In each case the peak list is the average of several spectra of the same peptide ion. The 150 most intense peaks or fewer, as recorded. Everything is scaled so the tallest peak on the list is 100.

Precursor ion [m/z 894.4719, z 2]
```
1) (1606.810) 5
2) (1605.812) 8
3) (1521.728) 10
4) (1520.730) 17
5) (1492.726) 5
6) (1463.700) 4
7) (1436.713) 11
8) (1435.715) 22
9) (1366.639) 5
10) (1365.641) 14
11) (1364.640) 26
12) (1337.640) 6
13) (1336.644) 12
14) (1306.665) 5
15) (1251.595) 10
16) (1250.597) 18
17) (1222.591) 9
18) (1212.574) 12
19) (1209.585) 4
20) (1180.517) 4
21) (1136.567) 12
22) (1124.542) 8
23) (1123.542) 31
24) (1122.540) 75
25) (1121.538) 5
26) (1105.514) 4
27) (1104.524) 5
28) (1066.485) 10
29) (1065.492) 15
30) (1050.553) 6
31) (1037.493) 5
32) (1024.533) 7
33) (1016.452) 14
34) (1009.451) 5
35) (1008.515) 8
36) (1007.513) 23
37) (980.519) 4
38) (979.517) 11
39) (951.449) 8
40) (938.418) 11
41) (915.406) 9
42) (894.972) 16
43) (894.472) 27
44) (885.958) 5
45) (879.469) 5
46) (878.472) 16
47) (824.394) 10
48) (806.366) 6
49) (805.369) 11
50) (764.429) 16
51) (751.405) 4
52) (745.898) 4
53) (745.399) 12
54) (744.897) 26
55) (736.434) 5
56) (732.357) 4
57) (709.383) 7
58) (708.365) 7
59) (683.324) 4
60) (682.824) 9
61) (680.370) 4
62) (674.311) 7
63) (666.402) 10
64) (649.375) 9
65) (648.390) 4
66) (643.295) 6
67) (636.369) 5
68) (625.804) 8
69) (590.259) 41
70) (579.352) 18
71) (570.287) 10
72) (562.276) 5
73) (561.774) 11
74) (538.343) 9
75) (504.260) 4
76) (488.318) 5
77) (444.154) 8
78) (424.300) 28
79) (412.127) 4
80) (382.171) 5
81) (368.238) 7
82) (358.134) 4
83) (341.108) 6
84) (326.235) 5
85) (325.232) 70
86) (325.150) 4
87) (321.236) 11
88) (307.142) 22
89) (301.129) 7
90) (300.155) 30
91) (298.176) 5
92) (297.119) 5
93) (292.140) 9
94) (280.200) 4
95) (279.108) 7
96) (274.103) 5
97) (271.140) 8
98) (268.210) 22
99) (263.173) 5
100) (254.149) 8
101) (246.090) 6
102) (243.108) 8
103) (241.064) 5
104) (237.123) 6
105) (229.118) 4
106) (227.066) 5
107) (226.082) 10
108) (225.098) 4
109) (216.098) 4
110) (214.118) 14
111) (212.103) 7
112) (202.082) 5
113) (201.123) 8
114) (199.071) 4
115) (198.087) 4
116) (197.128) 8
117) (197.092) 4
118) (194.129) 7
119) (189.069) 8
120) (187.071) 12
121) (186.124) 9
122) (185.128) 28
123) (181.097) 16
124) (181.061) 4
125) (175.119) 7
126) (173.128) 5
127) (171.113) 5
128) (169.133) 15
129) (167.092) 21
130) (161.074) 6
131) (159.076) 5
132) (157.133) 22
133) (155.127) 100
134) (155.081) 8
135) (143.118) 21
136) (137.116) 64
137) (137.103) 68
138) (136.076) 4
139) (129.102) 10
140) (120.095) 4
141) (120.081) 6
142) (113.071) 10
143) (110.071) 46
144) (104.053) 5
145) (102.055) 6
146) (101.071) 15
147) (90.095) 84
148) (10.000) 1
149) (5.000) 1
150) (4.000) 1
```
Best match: LADLR[Label:13C(6)15N(4)]GQNEDQNVGIK[Label:13C(6)15N(2)], confident
PTMs: a heavy SILAC label on R5 and a heavy SILAC label on K16
Theoretical neutral mass: 1786.9292 Da
Source protein: Chaperonin GroEL (groEL, P0A6F5)
Residues: 426-441
Organism: Escherichia coli
Fragment assignments:
155.13	y1
1122.54	b10
325.23	y3
137.12	y1-H2O
1123.54	b10+i
300.16	b3
185.13	b2
424.30	y4
894.47	precursor²⁺
744.90	y13²⁺
1364.64	b12
1007.51	b9
157.13	a2
1435.72	a13
268.21	y2
143.12	internal GI-CO
579.35	b5
1250.60	b11
1520.73	b14
764.43	b7
894.97	precursor²⁺+i
878.47	b8
101.07	immonium Q
214.12	internal NV
1365.64	b12+i
187.07	internal AD
745.40	y13²⁺+i
1336.64	a12
1436.71	a13+i
979.52	a9
561.77	b10²⁺
666.40	y6
1521.73	b14+i
1251.60	b11+i
186.12	internal NV-CO
682.82	b12²⁺
649.38	y6-NH3
538.34	y5
1222.59	a11
201.12	internal DL-CO
243.11	internal QN
625.80	b11²⁺
271.14	internal NVG
1124.54	b10+2i
1008.52	b9+i
674.31	b12-NH3²⁺
102.06	immonium E
1337.64	a12+i
562.28	b10²⁺+i
171.11	internal GI
736.43	a7
885.96	precursor-NH3²⁺
1104.52	b10-H2O
636.37	b6
159.08	internal AD-CO
879.47	b8+i
326.24	y3+i
1492.73	a14
1366.64	b12+2i
504.26	b9²⁺
745.90	y13²⁺+2i
1105.51	b10-H2O+i
683.32	b12²⁺+i
358.13	internal DQN
1209.59	y11
980.52	a9+i
1463.70	b13
229.12	internal DL
732.36	b13²⁺
280.20	internal LR[Label:13C(6)15N(4)]

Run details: This sample is of Escherichia coli origin. Fragmentation = HCD.